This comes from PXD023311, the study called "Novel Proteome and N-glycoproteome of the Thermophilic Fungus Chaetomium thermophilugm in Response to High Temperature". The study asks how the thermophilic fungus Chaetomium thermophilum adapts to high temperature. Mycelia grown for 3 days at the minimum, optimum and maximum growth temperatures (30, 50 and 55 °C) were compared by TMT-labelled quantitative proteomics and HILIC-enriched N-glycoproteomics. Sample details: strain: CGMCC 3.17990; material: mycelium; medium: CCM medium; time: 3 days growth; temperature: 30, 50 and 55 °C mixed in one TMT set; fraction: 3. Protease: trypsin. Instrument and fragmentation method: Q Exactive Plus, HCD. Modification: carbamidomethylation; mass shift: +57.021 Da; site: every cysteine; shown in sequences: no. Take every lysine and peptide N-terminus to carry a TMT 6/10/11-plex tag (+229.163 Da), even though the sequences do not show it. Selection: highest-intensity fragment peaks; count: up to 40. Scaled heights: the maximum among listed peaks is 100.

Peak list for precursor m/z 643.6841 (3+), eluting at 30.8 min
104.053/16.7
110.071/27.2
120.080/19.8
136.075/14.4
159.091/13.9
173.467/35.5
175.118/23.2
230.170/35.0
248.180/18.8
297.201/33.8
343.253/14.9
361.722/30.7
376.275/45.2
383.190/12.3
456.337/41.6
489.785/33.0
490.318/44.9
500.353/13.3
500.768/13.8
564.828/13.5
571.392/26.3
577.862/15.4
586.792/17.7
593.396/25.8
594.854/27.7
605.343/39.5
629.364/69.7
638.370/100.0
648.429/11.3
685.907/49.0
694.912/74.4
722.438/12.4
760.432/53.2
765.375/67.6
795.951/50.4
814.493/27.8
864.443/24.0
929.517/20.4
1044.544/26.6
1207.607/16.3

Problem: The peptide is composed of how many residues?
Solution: The peptide has 14 residues.

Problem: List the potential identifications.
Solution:
1. LLHEYDDGWALVIR - 99%

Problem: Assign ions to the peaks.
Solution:
y1: 175.118
y4: 500.353
y5: 571.392
y7: 814.493
y8: 929.517
y9: 1044.544
y10: 1207.607
b1: 343.253
b2: 456.337
b3: 593.396
b3^2: 297.201
b4: 722.438
b4^2: 361.722
b6^2: 500.768
b8^2: 586.792
imm(H): 110.071
imm(Y): 136.075
imm(W): 159.091
whole tag: 230.170